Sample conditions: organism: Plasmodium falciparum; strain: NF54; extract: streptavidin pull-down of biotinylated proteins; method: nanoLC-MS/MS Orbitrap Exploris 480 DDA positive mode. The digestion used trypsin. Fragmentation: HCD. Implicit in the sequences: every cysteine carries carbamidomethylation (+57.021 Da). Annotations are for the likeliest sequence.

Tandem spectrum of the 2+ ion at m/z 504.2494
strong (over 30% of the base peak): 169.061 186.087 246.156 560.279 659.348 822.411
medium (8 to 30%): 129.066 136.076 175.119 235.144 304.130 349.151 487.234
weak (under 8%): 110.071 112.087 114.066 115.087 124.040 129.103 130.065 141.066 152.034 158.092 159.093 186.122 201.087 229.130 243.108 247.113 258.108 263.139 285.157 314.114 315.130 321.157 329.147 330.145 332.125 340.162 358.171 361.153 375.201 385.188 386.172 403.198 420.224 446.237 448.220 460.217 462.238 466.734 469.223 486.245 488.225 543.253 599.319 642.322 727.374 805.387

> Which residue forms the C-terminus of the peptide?
R = arginine.

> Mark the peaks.
175.12,y1+ +R
246.16,y2+ +A
375.20,y3+ +E
446.24,y4+ +A
560.28,y6+ +GG
659.35,y7+ +V
822.41,y8+ +Y
186.09,b2+ +GQ
349.15,b3+ +Y
448.22,b4+ +V
229.13,y2-NH3+
358.17,y3-NH3+
543.25,y6-NH3+
642.32,y7-NH3+
805.39,y8-NH3+
403.20,y8-NH3++
466.73,y9-H2O++
169.06,b2-NH3+
332.13,b3-NH3+
487.23,b5-H2O+
158.09,a2+
321.16,a3+
420.22,a4+
129.07,internal GA
201.09,internal AE
235.14,internal YV-CO
258.11,internal GAE
263.14,internal YV
285.16,internal VGGA
315.13,internal GGAE
329.15,internal GAEA
112.09,imm R-NH3
136.08,imm Y

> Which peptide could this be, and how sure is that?
1. GQYVGGAEAR	0.99

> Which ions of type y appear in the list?
y1, y2, y3, y4, y6, y7 and y8.